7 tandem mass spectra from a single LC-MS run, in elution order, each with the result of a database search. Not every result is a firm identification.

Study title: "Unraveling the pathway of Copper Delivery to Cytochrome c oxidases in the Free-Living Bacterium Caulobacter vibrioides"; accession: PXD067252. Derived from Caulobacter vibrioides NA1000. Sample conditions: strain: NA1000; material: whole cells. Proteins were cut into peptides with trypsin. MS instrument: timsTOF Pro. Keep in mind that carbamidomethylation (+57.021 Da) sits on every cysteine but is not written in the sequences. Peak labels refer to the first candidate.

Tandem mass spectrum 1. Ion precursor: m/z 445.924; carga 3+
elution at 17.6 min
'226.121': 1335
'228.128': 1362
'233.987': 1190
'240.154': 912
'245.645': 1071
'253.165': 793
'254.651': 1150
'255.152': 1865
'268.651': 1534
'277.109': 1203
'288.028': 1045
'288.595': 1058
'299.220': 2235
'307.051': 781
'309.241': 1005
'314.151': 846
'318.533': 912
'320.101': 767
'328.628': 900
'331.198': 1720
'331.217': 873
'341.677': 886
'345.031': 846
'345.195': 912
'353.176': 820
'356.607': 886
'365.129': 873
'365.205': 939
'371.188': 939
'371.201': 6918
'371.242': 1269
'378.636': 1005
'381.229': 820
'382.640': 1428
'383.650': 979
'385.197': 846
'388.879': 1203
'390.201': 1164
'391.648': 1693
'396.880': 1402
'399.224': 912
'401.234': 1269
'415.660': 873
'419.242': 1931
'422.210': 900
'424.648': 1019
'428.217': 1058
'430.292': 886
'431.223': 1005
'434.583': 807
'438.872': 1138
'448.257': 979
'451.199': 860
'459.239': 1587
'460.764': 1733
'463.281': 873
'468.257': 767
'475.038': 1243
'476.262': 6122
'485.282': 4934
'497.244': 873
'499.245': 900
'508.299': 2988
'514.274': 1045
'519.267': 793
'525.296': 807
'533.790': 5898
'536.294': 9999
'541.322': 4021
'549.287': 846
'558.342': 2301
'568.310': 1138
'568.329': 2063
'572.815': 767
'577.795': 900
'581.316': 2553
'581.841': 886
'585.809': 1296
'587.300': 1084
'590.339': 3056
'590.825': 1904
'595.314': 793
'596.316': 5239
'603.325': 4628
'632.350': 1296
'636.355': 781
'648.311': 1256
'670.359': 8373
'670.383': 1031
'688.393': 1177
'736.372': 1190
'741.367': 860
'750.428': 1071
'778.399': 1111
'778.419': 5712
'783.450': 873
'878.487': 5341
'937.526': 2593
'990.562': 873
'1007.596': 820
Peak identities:
| m/z | ion |
|---|---|
| 253.17 | b2-NH3 |
| 268.65 | b4 2+ |
| 331.22 | y2 |
| 371.24 | a3 |
| 381.23 | b3-H2O |
| 430.29 | y3 |
| 460.76 | y7-NH3 2+ |
| 508.30 | a4 |
| 519.27 | b4-NH3 |
| 533.79 | y8 2+ |
| 536.29 | b4 |
| 541.32 | y4-NH3 |
| 558.34 | y4 |
| 572.82 | b9-NH3 2+ |
| 603.33 | y9-NH3 2+ |
| 632.35 | b5-NH3 |
| 670.36 | y5-NH3 |
| 750.43 | a6 |
| 778.42 | b6 |
| 783.45 | y6-NH3 |
| 937.53 | y7 |
Hits: {"LREHLEQVRR": "confident, 99%"}
Monoisotopic mass: 1334.7531 Da | Intensity explained: 34%
Likely co-fragmented peptide: RVDPQHQGPFR, charge 3, m/z 446.23; its peaks: b3 371.20, y3 419.24, b4 468.26, y4 476.26, b5 596.32

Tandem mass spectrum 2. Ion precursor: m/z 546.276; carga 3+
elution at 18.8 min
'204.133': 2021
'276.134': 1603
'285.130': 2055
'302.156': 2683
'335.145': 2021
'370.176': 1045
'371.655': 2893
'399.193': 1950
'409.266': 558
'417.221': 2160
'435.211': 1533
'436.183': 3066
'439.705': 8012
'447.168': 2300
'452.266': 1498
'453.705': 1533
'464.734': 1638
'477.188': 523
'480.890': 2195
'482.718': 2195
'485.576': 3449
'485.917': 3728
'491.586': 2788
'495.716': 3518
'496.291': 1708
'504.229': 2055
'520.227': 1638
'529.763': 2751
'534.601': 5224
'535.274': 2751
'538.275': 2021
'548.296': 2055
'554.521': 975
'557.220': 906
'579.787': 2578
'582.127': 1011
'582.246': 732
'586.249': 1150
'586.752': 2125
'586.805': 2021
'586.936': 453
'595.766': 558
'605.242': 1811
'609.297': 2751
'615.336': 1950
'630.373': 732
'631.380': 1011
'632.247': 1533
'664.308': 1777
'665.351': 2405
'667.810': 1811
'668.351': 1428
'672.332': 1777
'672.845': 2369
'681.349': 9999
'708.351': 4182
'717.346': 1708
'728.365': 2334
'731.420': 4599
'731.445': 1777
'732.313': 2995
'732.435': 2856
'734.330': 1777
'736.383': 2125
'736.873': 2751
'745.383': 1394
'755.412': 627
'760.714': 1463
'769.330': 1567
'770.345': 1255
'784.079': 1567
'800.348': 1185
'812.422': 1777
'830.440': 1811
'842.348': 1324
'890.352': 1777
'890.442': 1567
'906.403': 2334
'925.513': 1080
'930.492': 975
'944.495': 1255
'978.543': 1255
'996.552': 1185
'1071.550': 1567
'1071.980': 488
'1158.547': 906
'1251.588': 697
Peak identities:
| m/z | ion |
|---|---|
| 204.13 | y2 |
| 276.13 | b2 |
| 453.71 | b9 2+ |
| 495.72 | b10-NH3 2+ |
| 504.23 | b10 2+ |
| 630.37 | y6 |
| 672.33 | y14-H2O 2+ |
| 672.85 | y14-NH3 2+ |
| 681.35 | y14 2+ |
| 708.35 | b14-H2O 2+ |
| 717.35 | b14 2+ |
| 731.42 | y7 |
| 736.38 | y15-H2O 2+ |
| 736.87 | y15-NH3 2+ |
| 745.38 | y15 2+ |
| 769.33 | b8 |
| 906.40 | b9 |
| 925.51 | y9 |
| 978.54 | y10-H2O |
| 996.55 | y10 |
Hits: {"FQGGHNAGHTLVVDGK": "confident, 99%"}
Monoisotopic mass: 1635.8118 Da | Intensity explained: 28%

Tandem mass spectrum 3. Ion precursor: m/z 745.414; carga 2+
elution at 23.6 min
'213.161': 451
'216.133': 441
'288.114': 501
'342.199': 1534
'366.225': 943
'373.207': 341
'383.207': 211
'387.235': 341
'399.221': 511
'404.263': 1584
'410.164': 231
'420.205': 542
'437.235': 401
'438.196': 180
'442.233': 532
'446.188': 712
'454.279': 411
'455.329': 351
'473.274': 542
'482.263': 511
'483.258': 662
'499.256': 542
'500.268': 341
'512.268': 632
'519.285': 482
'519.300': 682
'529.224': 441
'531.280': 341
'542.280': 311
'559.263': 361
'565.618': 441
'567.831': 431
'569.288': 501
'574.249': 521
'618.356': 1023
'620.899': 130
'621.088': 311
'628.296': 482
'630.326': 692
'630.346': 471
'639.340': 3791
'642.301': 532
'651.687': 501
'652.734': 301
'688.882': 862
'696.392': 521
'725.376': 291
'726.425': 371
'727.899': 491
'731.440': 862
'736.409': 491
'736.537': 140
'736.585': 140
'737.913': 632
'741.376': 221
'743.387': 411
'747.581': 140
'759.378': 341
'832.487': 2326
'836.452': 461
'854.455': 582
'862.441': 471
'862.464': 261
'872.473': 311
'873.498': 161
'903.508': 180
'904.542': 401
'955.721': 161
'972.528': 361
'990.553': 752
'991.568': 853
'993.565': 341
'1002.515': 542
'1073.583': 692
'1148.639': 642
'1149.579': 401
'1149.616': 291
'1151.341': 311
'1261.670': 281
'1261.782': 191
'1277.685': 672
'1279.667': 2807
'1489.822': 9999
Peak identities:
| m/z | ion |
|---|---|
| 213.16 | b2 |
| 342.20 | b3 |
| 373.21 | int SATI |
| 387.24 | y3-NH3 |
| 399.22 | b4 |
| 404.26 | y3 |
| 482.26 | b5-H2O |
| 500.27 | b5 |
| 519.29 | y4 |
| 569.29 | b6-H2O |
| 618.36 | y5 |
| 630.33 | y12-H2O 2+ |
| 639.34 | y12 2+ |
| 688.88 | y13 2+ |
| 731.44 | y6 |
| 736.41 | parent-H2O 2+ |
| 741.38 | b8-H2O |
| 759.38 | b8 |
| 832.49 | y7 |
| 854.46 | b9-H2O |
| 872.47 | b9 |
| 903.51 | y8 |
| 972.53 | y9-H2O |
| 990.55 | y9 |
| 1073.58 | y10-H2O |
| 1148.64 | y11 |
| 1277.69 | y12 |
| 1489.82 | parent |
Hits: {"LVEGTSATIVDTRK": "confident, 99%"}
Monoisotopic mass: 1488.8148 Da | Intensity explained: 56%

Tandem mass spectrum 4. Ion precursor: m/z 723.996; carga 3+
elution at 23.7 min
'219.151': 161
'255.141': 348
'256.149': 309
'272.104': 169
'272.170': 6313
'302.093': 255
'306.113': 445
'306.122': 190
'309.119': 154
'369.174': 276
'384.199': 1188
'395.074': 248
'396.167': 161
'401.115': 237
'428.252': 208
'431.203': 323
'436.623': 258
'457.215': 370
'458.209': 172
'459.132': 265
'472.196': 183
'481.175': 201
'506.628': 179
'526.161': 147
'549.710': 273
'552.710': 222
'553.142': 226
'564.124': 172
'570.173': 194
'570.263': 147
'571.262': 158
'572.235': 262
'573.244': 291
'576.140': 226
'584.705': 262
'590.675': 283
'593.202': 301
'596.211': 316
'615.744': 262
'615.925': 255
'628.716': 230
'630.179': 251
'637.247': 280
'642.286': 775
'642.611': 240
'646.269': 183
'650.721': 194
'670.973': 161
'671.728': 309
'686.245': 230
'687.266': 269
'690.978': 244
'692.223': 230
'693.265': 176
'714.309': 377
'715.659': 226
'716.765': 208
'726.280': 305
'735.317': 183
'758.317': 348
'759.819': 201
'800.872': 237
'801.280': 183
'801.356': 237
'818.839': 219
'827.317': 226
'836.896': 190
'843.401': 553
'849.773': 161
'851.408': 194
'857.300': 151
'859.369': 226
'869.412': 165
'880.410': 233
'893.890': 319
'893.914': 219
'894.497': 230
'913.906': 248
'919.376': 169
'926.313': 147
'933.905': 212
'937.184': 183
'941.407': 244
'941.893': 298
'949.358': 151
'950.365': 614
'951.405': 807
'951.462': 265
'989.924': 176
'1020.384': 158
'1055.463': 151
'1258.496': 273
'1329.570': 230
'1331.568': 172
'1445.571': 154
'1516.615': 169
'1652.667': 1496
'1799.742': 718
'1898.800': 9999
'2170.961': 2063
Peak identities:
| m/z | ion |
|---|---|
| 219.15 | a2 |
| 255.14 | y2-NH3 |
| 272.17 | y2 |
| 384.20 | b3 |
| 431.20 | b8-H2O 2+ |
| 457.22 | int THAF |
| 570.26 | b5 |
| 843.40 | y7 |
| 893.89 | y16 2+ |
| 941.41 | y8-NH3 |
| 989.92 | b18-NH3 2+ |
| 1055.46 | y9-H2O |
| 1652.67 | b15-NH3 |
| 1898.80 | b17 |
Hits: {"VFHADATHAFDDDRANDPR": "tentative, 60%"}

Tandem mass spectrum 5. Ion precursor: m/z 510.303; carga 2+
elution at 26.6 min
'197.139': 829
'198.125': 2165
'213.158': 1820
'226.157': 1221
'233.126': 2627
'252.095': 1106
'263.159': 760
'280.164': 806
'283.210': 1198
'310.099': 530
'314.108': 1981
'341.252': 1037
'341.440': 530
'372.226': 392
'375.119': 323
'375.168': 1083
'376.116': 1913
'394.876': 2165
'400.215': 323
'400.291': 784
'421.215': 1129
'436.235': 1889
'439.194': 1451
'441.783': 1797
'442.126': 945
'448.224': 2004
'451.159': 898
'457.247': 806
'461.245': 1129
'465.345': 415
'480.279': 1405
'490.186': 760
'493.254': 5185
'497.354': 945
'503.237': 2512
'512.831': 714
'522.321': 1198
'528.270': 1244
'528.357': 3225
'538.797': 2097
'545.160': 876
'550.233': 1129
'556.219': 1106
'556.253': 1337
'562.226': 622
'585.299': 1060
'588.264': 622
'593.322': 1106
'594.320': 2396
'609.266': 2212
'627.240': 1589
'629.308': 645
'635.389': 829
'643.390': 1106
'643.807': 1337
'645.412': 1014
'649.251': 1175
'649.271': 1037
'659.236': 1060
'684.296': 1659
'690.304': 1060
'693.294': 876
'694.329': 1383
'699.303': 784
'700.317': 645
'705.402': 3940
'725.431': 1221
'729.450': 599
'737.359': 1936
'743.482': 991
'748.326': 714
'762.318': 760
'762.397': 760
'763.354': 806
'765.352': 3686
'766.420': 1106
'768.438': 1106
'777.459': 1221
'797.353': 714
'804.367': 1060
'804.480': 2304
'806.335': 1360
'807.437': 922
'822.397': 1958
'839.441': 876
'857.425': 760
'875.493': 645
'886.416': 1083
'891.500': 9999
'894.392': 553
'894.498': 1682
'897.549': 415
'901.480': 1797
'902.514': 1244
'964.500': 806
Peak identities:
| m/z | ion |
|---|---|
| 198.13 | b2-H2O |
| 436.24 | y4 |
| 493.25 | y5 |
| 705.40 | y7 |
| 804.48 | y8 |
| 891.50 | y9 |
Hits: {"KSVLVGGFGR": "confident, 99%"}
Monoisotopic mass: 1018.5924 Da | Intensity explained: 19%

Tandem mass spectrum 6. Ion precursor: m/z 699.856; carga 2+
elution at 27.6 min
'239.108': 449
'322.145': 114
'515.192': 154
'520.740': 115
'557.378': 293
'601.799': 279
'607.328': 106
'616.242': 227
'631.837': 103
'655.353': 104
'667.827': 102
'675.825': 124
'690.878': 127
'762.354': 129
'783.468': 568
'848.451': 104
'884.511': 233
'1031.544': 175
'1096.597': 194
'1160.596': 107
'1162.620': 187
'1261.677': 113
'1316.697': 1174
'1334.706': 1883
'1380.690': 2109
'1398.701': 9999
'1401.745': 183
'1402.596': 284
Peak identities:
| m/z | ion |
|---|---|
| 515.19 | b4 |
| 557.38 | y5 |
| 616.24 | b5 |
| 783.47 | y7 |
| 884.51 | y8 |
| 1031.54 | y9 |
| 1096.60 | y10-CH4SO |
| 1160.60 | y10 |
| 1398.70 | parent |
Hits: {"HTEM[Oxidation]TPEGVLLR": "fairly confident, 90%"}
Monoisotopic mass: 1397.6973 Da | Intensity explained: 61%

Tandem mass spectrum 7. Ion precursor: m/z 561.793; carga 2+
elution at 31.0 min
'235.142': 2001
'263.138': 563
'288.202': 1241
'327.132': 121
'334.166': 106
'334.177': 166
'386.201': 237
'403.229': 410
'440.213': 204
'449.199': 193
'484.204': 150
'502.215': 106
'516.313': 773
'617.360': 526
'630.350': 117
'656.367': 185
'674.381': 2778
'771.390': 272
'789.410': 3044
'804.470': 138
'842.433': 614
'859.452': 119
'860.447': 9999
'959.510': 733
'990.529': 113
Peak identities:
| m/z | ion |
|---|---|
| 235.14 | a2 |
| 263.14 | b2 |
| 288.20 | y2 |
| 334.18 | b3 |
| 386.20 | y3-NH3 |
| 403.23 | y3 |
| 449.20 | b4 |
| 516.31 | y4 |
| 617.36 | y5 |
| 656.37 | y6-H2O |
| 674.38 | y6 |
| 771.39 | y7-H2O |
| 789.41 | y7 |
| 842.43 | y8-H2O |
| 860.45 | y8 |
| 959.51 | y9 |
Hits: {"YVADGTLDLR": "confident, 99%"}
Monoisotopic mass: 1121.5717 Da | Intensity explained: 95%